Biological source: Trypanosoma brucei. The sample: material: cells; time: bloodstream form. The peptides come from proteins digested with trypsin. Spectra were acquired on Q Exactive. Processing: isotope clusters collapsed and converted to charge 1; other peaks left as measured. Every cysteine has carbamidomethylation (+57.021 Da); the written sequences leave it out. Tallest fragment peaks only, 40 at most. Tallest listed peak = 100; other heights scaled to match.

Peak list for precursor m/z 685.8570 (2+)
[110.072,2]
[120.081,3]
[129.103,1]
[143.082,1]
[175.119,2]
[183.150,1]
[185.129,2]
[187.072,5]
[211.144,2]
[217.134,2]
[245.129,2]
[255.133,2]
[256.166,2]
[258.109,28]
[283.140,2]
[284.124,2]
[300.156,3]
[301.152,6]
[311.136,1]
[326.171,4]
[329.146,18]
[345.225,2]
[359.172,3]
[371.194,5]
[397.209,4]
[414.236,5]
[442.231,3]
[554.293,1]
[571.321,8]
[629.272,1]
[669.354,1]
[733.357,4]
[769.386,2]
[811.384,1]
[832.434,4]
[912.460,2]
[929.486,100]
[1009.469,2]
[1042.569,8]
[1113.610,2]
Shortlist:
1) ADAALPFNPELGR (0.99)
Chemical formula: C61H95N17O19 | Monoisotopic mass: 1369.6990 Da | Precursor error: +0.3 ppm | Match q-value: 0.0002 | Protein: U-box domain-containing protein (Tb03.25B21.20, Q57XK6) | Residues: 111-123 | Measured neutral mass: 1369.699 Da | Residues the ladder does not order: A1-D2, F7-N8, P9-E10, L11-G12
Peak assignments: 120.081 = imm F | 143.082 = internal-AA | 175.119 = y1 | 183.150 = internal-LP-CO | 185.129 = internal-AL | 187.072 = b2 | 211.144 = internal-LP | 217.134 = internal-PF-CO | 245.129 = internal-PF | 256.166 = internal-AAL | 258.109 = b3 | 300.156 = internal-ELG | 301.152 = a4 | 311.136 = b4-H2O | 329.146 = b4 | 345.225 = y3 | 359.172 = internal-PFN | 371.194 = internal-DAAL | 397.209 = internal-PELG | 414.236 = a5 | 442.231 = b5 | 554.293 = y5-NH3 | 571.321 = y5 | 832.434 = y7 | 912.460 = y8-NH3 | 929.486 = y8 | 1009.469 = b10-NH3 | 1042.569 = y9 | 1113.610 = y10